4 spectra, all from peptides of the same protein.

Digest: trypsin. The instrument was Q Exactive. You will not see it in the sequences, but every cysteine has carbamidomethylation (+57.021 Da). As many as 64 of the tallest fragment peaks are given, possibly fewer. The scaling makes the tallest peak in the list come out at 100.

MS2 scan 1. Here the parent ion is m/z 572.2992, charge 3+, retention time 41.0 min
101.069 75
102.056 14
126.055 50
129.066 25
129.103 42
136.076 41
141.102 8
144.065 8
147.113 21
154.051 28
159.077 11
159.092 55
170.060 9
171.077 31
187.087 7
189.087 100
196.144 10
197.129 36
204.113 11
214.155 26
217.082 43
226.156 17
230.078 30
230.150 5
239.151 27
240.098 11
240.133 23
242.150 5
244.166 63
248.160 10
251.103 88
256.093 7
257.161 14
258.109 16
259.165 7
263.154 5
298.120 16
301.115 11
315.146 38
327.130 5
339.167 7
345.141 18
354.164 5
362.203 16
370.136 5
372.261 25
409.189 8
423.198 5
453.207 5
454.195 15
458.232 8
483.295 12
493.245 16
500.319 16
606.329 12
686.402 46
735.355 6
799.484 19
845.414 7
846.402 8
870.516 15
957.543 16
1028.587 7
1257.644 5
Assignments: y1 at 147.113; y2 at 244.166; y3 at 372.261; y4 at 500.319; y5 at 686.402; y6 at 799.484; y7 at 870.516; y9 at 1028.587; b2 at 217.082; b3 at 345.141; y1-H2O at 129.103; y2-H2O at 226.156; y4-NH3 at 483.295; y4-NH3 2+ at 242.150; b3-H2O at 327.130; a2 at 189.087; internal-NDA at 301.115; immonium E at 102.056; immonium W at 159.092
Interpretation: SEQINDASALWQKPK
Conf.: 99%

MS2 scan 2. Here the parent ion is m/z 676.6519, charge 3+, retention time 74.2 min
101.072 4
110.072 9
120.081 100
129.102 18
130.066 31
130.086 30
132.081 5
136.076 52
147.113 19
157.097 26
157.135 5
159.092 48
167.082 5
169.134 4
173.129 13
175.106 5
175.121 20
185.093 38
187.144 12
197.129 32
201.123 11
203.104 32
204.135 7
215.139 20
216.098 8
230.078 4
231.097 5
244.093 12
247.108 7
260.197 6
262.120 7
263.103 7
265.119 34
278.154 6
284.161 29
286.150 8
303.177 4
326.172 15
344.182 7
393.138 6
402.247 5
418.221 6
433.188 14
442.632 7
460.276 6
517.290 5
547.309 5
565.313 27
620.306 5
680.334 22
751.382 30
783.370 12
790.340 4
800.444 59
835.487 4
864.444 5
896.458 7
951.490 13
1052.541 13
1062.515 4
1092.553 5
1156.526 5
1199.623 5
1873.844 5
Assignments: y1 at 175.121; y2 at 303.177; y3 at 402.247; y4 at 565.313; y5 at 680.334; y6 at 751.382; y7 at 864.444; y8 at 951.490; y9 at 1052.541; b2 at 203.104; y2-NH3 at 286.150; y13-NH3 2+ at 783.370; b2-H2O at 185.093; a2 at 175.106; immonium Q at 101.072; immonium Y at 136.076; immonium W at 159.092
Interpretation: TTNEENTWTSLADYVQR
Conf.: 99%

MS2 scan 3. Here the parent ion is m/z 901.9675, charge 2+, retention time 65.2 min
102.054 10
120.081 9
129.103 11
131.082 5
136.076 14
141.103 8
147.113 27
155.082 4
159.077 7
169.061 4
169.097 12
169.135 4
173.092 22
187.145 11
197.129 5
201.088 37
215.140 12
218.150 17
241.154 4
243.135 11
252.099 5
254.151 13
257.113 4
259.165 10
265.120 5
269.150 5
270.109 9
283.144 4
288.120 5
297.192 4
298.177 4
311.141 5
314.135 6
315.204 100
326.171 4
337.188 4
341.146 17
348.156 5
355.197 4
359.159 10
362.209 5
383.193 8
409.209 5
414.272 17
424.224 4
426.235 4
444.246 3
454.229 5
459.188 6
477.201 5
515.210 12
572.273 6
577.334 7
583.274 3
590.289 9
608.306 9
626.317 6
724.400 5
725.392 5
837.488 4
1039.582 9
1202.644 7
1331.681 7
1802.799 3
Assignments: y1 at 147.113; y2 at 218.150; y3 at 315.204; y4 at 414.272; y5 at 577.334; y6 at 724.400; y7 at 837.488; y9 at 1039.582; y10 at 1202.644; y11 at 1331.681; b2 at 201.088; b4 at 359.159; y1-H2O at 129.103; y3-H2O at 297.192; y3-NH3 at 298.177; b4-H2O at 341.146; b5-H2O at 454.229; b6-H2O at 583.274; a2 at 173.092; internal-GT-CO at 131.082; internal-PA-CO at 141.103; internal-GT at 159.077; internal-PA at 169.097; internal-VP-CO at 169.135; internal-TL-CO at 187.145; internal-VP at 197.129; internal-TL at 215.140; internal-LE at 243.135; internal-YT at 265.120; internal-EGT-H2O at 270.109; internal-FY-CO at 283.144; internal-EGT at 288.120; internal-FY at 311.141; internal-TLF at 362.209; internal-LFY at 424.224; immonium E at 102.054; immonium F at 120.081; immonium Y at 136.076
Interpretation: AEGTLEYTTLFYVPAK
Conf.: 99%

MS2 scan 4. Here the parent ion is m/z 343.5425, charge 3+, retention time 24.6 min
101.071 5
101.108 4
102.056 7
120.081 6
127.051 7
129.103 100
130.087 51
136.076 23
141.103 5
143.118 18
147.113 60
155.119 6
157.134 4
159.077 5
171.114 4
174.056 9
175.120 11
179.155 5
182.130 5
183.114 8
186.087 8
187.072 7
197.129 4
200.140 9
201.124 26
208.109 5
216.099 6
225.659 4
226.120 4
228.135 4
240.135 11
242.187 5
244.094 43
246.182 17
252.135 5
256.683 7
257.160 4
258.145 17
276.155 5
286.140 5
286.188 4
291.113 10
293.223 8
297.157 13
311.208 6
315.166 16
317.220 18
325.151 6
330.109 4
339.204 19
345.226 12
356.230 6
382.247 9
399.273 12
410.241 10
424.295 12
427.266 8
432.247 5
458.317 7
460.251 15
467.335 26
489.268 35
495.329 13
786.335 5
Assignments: y1 at 147.113; y2 at 246.182; y3 at 317.220; y4 at 432.247; y5 at 489.268; b2 at 242.187; b3 at 356.230; b4 at 427.266; y1-H2O at 129.103; y1-NH3 at 130.087; b3-NH3 at 339.204; b4-NH3 at 410.241; a4 at 399.273; internal-GDA at 244.094; internal-LGD at 286.140; immonium K at 101.108
Interpretation: IKNALGDAVK
Conf.: 99%

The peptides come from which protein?
Chaperone protein HtpG (htpG, A0AA87NRT2, Treponema medium).

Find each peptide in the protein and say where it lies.
SEQINDASALWQKPK (238-252), AEGTLEYTTLFYVPAK (282-297), TTNEENTWTSLADYVQR (418-434), IKNALGDAVK (527-536).

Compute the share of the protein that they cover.
Residues covered: 58; residues in the protein: 637; coverage: 9%.